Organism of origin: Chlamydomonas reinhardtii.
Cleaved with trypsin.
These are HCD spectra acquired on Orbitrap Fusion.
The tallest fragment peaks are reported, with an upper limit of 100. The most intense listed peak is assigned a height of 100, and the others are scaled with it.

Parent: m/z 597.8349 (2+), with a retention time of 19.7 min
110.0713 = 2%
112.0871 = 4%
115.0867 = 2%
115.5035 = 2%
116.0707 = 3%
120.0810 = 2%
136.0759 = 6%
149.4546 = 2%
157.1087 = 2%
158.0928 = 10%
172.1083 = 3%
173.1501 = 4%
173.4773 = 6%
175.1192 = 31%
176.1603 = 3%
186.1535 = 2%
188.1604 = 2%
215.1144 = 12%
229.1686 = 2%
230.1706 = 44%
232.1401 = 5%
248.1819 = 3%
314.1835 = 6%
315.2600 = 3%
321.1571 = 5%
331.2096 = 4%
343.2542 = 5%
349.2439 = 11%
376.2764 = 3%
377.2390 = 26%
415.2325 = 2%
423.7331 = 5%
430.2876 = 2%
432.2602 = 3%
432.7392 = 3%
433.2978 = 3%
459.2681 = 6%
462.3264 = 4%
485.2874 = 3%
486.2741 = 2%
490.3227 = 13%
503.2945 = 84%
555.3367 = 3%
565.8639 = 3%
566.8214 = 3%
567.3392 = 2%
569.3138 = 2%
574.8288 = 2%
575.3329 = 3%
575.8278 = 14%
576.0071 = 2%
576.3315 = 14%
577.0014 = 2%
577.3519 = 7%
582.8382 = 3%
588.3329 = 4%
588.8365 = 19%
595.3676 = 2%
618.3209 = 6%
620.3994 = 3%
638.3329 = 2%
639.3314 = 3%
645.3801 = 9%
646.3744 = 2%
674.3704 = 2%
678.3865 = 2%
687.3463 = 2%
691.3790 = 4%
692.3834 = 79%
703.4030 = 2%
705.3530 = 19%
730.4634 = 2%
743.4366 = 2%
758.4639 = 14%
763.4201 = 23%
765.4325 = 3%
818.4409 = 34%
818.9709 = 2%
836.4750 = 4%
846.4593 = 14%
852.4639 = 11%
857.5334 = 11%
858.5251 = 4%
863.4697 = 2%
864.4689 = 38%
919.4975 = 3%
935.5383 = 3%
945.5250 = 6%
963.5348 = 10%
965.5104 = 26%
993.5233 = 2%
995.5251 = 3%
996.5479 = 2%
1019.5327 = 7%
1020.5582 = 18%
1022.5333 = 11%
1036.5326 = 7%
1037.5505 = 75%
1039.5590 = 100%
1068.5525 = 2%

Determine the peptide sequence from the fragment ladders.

The precursor at m/z 597.8349, charge 2+, has a neutral mass of 1193.655 Da.

Reading from the C-terminal end, the y series starts at water plus a proton (19.018):
y1 175.1192: +156.1014 = R
y2 232.1401: +57.0209 = G
y3 331.2096: +99.0695 = V
y4 432.2602: +101.0506 = T
y5 503.2945: +71.0343 = A
y6 618.3209: +115.0264 = D
y7 705.3530: +87.0321 = S
y8 818.4409: +113.0879 = L/I
Last y ion to whole peptide (MH+): 376.22 = F with the terminal +229.16

b series (read from the N-terminus; start 1.007, a proton):
b1 377.2390: +376.2317 = F with the terminal +229.16
b2 490.3227: +113.0837 = L/I
b3 577.3519: +87.0292 = S
b4 692.3834: +115.0315 = D
b5 763.4201: +71.0367 = A
b6 864.4689: +101.0488 = T
b7 963.5348: +99.0659 = V
b8 1020.5582: +57.0234 = G
Gap from the last b ion to MH+ - H2O: 156.09 = R

For the matched peptide, [TMT6plex]-FLSDATVGR, the calculated mass is 1193.661 Da. The steps do not tell L from I, so the letters chosen there are not shown by the ladders.

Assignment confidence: good
Peak annotations: 112.0871 is imm R-17, 120.0810 is imm F, 157.1087 is y1-18, 158.0928 is y1-17, 175.1192 is y1, 215.1144 is y2-17, 230.1706 is cleaved tag, 232.1401 is y2, 314.1835 is y3-17, 331.2096 is y3, 349.2439 is a1, 377.2390 is b1, 415.2325 is y4-17, 432.2602 is y4, 462.3264 is a2, 485.2874 is y5-18, 490.3227 is b2, 503.2945 is y5, 577.3519 is b3, 588.8365 is precursor-18^2, 618.3209 is y6, 674.3704 is b4-18, 687.3463 is y7-18, 692.3834 is b4, 705.3530 is y7, 763.4201 is b5, 818.4409 is y8, 836.4750 is a6, 846.4593 is b6-18, 864.4689 is b6, 935.5383 is a7, 945.5250 is b7-18, 963.5348 is b7, 1020.5582 is b8